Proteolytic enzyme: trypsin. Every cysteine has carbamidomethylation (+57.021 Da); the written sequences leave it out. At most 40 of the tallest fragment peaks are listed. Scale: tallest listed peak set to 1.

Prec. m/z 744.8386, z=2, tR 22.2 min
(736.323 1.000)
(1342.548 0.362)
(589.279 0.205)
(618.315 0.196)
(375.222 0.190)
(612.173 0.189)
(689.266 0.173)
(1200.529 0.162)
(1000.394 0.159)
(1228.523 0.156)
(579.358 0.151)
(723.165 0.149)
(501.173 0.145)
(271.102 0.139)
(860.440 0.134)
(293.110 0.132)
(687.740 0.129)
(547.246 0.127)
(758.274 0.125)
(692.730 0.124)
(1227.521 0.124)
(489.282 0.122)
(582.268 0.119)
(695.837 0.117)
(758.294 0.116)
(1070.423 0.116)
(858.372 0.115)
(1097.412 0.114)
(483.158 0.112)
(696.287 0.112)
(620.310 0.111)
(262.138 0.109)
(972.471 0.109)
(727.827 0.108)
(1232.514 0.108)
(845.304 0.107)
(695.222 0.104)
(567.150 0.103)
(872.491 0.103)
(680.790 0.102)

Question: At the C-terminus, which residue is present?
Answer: Lysine (K)

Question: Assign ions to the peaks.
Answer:
ion	m/z
y2+	262.138
y3+	375.222
b3-H2O+	483.158
b3+	501.173
y5+	618.315
y10++	680.790
precursor-H3PO4++	695.837
precursor-NH3++	736.323
b5+	758.274
y7+	860.440
b7+	1000.394
b8-NH3+	1097.412
b9+	1227.521
b9+ isotope	1228.523
b10+	1342.548

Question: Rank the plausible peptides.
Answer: KEY(ph)QEIENLDK
Confidence: high
Next best: none

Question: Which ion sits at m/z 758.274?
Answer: m/z 758.274, ion b5+, the first 5 residues (KEYQE), charge 1+.